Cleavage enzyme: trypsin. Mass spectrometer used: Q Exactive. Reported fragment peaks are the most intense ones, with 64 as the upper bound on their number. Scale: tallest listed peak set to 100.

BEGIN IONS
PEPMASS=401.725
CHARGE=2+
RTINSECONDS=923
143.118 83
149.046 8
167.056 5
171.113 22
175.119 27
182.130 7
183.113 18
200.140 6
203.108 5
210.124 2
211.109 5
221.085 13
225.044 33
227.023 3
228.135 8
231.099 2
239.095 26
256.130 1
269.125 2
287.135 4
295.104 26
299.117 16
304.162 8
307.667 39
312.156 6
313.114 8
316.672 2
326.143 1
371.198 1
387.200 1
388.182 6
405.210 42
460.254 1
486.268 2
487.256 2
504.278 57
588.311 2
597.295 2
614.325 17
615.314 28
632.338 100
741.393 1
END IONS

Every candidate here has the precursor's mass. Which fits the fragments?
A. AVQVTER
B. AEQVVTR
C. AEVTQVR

(A)

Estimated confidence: very high
Ion assignments: 143.12 (a2), 171.11 (b2), 175.12 (y1), 200.14 (int. VQ-CO), 228.14 (int. VQ), 231.10 (int. TE), 287.14 (y2-NH3), 304.16 (y2), 307.67 (y5-H2O^2), 316.67 (y5^2), 387.20 (y3-H2O), 388.18 (y3-NH3), 405.21 (y3), 486.27 (y4-H2O), 487.26 (y4-NH3), 504.28 (y4), 614.33 (y5-H2O), 615.31 (y5-NH3), 632.34 (y5)